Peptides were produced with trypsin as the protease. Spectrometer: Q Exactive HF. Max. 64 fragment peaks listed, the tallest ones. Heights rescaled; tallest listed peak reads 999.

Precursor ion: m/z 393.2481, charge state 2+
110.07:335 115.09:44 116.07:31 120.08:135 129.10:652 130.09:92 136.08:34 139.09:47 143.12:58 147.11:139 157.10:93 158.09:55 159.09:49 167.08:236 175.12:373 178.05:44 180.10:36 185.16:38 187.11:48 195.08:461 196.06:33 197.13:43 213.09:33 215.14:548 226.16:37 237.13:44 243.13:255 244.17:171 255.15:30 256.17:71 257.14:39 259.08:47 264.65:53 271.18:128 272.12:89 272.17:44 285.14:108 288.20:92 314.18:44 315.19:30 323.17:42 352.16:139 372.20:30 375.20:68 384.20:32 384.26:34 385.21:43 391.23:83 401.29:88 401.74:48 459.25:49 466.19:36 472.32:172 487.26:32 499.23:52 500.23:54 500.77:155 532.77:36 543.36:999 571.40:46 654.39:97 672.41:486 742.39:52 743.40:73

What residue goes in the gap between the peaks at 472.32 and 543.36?
For a gap of 71.04, the match is alanine (A), with residue mass 71.04.

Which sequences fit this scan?
LEAAILR
Match probability: 99%

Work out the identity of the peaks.
* 158.09 = y1-NH3
* 175.12 = y1
* 215.14 = a2
* 243.13 = b2
* 256.17 = int AAI
* 271.18 = y2-NH3
* 272.12 = int EAA
* 288.20 = y2
* 314.18 = b3
* 384.26 = y3-NH3
* 385.21 = b4
* 401.29 = y3
* 472.32 = y4
* 543.36 = y5
* 672.41 = y6

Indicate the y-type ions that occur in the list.
y1, y2, y3, y4, y5 and y6.

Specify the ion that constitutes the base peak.
Peak m/z 543.36 -> y5: the last 5 residues (AAILR), charge 1+.

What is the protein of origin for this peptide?
Envoplakin (EVPL, Q92817), residues 1641 to 1647.